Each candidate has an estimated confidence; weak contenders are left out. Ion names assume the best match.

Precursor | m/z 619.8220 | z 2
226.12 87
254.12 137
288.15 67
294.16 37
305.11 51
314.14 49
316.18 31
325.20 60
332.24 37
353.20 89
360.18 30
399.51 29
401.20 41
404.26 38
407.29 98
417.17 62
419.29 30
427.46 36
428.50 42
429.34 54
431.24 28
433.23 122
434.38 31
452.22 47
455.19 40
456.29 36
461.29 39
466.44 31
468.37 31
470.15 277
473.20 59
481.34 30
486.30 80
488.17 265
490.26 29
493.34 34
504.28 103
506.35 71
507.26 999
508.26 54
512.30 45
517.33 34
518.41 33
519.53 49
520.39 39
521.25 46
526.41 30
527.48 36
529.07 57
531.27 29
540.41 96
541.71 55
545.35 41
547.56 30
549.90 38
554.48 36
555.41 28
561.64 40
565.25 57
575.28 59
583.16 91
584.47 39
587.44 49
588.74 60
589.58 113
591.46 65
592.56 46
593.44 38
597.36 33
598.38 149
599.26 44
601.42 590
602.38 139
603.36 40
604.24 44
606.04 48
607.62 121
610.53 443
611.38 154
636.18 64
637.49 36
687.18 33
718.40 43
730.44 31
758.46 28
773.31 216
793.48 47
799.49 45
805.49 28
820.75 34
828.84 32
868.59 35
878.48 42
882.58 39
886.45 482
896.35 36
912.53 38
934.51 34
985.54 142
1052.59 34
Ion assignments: [(305.11, "y3 +TGK"), (521.25, "y5 +SE"), (636.18, "y6 +D"), (773.31, "y7 +H"), (886.45, "y8 +L"), (985.54, "y9 +V"), (254.12, "b2 +(+26)-NL"), (353.20, "b3 +V"), (718.40, "b6 +LHD"), (805.49, "b7 +S"), (934.51, "b8 +E"), (288.15, "y3-NH3"), (417.17, "y4-NH3"), (504.28, "y5-NH3"), (226.12, "a2"), (325.20, "a3"), (610.53, "precursor-H2O²⁺")]
Possible identities:
1) (+26)-NLVLHDSETGK, moderate
Measured neutral mass: 1237.629 Da

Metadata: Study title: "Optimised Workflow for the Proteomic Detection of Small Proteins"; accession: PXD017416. Biological source: Bacillus subtilis subsp. subtilis str. 168. Digestion protease: trypsin. Ions fragmented via CID. MS2 resolution: low (0.5 m/z tolerance).